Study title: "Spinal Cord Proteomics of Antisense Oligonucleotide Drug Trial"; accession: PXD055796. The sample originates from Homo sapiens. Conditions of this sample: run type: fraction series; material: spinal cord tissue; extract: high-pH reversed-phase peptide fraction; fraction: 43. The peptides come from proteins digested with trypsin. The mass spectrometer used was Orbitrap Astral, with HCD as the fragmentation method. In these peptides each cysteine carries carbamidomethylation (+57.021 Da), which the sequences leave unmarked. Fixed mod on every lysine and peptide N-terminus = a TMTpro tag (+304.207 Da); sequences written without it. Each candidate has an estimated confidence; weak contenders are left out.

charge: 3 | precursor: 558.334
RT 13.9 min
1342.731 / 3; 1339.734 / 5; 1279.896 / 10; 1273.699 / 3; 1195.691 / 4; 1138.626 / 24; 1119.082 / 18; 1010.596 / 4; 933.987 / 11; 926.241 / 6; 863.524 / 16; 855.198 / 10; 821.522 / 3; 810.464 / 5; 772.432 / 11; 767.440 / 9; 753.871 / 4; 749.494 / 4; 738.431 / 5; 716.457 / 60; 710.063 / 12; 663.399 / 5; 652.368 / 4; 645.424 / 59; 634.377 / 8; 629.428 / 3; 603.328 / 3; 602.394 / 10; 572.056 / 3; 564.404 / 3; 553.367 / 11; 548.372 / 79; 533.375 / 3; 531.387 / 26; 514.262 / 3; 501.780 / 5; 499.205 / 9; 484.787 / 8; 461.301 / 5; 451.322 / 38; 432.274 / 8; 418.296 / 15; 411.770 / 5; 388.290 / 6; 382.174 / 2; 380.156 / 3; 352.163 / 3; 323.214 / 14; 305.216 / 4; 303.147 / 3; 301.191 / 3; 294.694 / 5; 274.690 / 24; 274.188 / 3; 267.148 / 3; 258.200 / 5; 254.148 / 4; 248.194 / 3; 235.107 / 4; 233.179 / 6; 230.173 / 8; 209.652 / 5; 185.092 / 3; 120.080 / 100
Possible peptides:
1) LLNAFFDPK (confidence 99%)
Chemical formula: C68[13C]14H127N13[15N]4O19
Bonds covered: 8 of 8
Protein: Oligophrenin-1 (OPHN1, O60890)
Location: 420-428
Assignments:
451.322,y1
548.372,y2
274.690,y2²⁺
663.399,y3
810.464,y4
418.296,b1
531.387,b2
645.424,b3
716.457,b4
863.524,b5
1010.596,b6
120.080,immonium F
305.216,whole tag